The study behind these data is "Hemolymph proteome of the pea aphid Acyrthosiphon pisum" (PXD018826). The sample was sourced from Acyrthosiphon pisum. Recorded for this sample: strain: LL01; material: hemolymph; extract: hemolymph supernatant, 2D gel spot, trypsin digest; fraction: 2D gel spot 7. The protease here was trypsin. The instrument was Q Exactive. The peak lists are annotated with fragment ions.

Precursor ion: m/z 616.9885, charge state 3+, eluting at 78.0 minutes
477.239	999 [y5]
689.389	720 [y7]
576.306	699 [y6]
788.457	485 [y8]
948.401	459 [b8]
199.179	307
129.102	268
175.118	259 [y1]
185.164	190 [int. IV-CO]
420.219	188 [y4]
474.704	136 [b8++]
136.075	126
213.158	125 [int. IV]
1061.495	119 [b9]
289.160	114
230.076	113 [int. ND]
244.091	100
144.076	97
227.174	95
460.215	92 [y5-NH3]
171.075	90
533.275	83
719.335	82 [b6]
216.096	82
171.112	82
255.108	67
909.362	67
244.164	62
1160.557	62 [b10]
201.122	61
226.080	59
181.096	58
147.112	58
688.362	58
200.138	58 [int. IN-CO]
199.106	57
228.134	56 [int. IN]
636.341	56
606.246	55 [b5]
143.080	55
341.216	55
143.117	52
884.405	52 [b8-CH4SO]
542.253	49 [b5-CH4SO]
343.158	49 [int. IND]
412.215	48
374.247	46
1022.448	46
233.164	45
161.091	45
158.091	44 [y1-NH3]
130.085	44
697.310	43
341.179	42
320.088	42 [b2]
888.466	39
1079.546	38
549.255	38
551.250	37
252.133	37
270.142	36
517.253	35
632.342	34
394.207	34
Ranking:
- [Carbamidomethyl]-M[Oxidation]DKSAINDIVLVGGSTR	likely, 70%
- something unlisted	long shot, 30%